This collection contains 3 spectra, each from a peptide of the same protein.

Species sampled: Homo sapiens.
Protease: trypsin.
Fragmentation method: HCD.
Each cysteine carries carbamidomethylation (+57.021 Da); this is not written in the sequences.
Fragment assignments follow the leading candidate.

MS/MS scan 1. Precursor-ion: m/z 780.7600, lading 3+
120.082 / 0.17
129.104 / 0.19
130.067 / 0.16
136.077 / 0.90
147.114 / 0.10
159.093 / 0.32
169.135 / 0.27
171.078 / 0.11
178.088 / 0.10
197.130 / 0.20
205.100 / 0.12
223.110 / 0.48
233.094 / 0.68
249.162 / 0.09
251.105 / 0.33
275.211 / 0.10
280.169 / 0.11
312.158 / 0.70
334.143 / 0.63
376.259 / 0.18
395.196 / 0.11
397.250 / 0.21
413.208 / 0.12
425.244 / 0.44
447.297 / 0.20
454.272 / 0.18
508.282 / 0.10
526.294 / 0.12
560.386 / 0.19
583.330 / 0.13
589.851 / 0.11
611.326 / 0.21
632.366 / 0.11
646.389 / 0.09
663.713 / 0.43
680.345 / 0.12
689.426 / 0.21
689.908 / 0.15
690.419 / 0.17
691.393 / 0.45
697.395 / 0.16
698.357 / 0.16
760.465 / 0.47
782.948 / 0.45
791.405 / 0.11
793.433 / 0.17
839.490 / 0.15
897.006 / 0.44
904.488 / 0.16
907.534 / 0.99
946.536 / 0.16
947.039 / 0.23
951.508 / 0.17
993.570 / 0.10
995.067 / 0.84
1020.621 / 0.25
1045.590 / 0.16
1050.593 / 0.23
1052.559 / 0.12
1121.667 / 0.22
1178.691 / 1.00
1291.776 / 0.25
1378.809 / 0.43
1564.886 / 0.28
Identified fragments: 147.114 = y1; 275.211 = y2; 376.259 = y3; 447.297 = y4; 560.386 = y5; 689.426 = y6; 760.465 = y7; 907.534 = y8; 454.272 = y8++; 1020.621 = y9; 1121.667 = y10; 1178.691 = y11; 589.851 = y11++; 1291.776 = y12; 646.389 = y12++; 1378.809 = y13; 689.908 = y13++; 1564.886 = y14; 782.948 = y14++; 839.490 = y15++; 897.006 = y16++; 946.536 = y17++; 995.067 = y18++; 663.713 = y18+++; 1045.590 = y19++; 697.395 = y19+++; 251.105 = b2; 129.104 = y1-H2O; 233.094 = b2-H2O; 334.143 = b3-H2O; 223.110 = a2; 169.135 = int(PV-CO); 197.130 = int(PV); 312.158 = int(PVD); 413.208 = int(TPVD); 425.244 = int(PVDI); 611.326 = int(PVDIW); 698.357 = int(PVDIWS); 120.082 = imm F; 136.077 = imm Y; 159.093 = imm W; 947.039 = y17++ 13C
Rank 1: YSTPVDIWSIGTIFAELATKK
Assignment confidence: firm

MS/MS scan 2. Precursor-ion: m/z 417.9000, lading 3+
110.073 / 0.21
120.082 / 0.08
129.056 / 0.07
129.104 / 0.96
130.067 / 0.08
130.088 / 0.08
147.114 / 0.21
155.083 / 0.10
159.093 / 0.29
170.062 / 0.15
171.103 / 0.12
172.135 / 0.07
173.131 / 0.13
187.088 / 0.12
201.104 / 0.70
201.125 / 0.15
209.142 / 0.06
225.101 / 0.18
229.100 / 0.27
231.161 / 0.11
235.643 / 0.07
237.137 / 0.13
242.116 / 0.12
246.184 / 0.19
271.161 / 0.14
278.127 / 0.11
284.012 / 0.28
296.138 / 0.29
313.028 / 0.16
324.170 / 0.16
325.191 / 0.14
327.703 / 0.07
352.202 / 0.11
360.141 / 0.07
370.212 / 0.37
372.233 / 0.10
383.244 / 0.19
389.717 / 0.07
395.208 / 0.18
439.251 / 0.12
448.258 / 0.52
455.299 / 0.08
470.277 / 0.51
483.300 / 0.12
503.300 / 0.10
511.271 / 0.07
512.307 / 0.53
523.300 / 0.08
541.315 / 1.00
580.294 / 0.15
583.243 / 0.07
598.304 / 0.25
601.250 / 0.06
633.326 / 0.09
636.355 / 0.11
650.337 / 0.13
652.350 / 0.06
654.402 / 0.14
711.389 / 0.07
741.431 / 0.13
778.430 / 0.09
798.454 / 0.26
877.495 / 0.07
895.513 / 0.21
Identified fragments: 147.114 = y1; 246.184 = y2; 383.244 = y3; 470.277 = y4; 235.643 = y4++; 541.315 = y5; 271.161 = y5++; 654.402 = y6; 327.703 = y6++; 741.431 = y7; 798.454 = y8; 895.513 = y9; 448.258 = y9++; 512.307 = y10++; 229.100 = b1; 511.271 = b4; 598.304 = b5; 711.389 = b6; 129.104 = y1-H2O; 130.088 = y1-NH3; 523.300 = y5-H2O; 877.495 = y9-H2O; 439.251 = y9-H2O++; 503.300 = y10-H2O++; 580.294 = b5-H2O; 201.104 = a1; 155.083 = int(PG); 173.131 = int(SL-CO); 201.125 = int(SL); 209.142 = int(HV-CO); 225.101 = int(SH); 237.137 = int(HV); 242.116 = int(PGS); 278.127 = int(ASH-H2O); 296.138 = int(ASH); 324.170 = int(SHV); 370.212 = int(KPGS); 395.208 = int(ASHV); 110.073 = imm H; 159.093 = imm W
Rank 1: [+42.0106]-WKPGSLASHVK
Assignment confidence: good

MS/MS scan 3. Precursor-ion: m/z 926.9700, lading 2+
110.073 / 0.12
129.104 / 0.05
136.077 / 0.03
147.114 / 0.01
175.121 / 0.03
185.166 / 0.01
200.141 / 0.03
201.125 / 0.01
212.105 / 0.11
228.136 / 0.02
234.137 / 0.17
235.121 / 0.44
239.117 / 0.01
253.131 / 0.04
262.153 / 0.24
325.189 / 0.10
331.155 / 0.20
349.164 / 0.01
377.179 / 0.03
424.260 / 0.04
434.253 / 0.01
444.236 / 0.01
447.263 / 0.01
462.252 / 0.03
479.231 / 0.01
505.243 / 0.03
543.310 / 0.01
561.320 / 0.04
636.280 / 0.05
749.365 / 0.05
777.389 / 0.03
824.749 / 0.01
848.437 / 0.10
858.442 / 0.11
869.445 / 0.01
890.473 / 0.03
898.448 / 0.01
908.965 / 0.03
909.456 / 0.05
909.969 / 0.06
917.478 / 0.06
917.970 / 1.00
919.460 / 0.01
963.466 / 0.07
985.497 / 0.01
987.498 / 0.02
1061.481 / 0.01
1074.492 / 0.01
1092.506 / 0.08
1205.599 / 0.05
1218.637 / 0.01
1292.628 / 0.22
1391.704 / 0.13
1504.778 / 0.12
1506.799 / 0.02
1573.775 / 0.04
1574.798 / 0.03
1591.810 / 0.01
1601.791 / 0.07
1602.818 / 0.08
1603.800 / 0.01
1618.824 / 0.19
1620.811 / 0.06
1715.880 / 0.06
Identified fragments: 175.121 = y1; 262.153 = y2; 377.179 = y3; 505.243 = y4; 636.280 = y5; 749.365 = y6; 848.437 = y7; 963.466 = y8; 1092.506 = y9; 1205.599 = y10; 1292.628 = y11; 1391.704 = y12; 1504.778 = y13; 1618.824 = y14; 1715.880 = y15; 858.442 = y15++; 235.121 = b2; 349.164 = b3; 462.252 = b4; 561.320 = b5; 890.473 = b8; 1591.810 = b14; 1074.492 = y9-H2O; 1601.791 = y14-NH3; 331.155 = b3-H2O; 444.236 = b4-H2O; 543.310 = b5-H2O; 987.498 = b9-H2O; 1573.775 = b14-H2O; 434.253 = a4; 917.970 = precursor-H2O++; 200.141 = int(NI-CO); 201.125 = int(SL); 212.105 = int(PN); 228.136 = int(NI); 325.189 = int(PNI); 424.260 = int(PNIV); 110.073 = imm H
Rank 1: HPNIVSLQ[+0.9840]DVLMQDSR
Assignment confidence: firm

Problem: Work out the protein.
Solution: Cyclin-dependent kinase 1 (CDK1, P06493).

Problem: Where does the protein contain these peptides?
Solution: HPNIVSLQDVLMQDSR (60-75), YSTPVDIWSIGTIFAELATKK (181-201), WKPGSLASHVK (244-254).

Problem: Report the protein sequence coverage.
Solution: Coverage = 48/297 residues = 16%.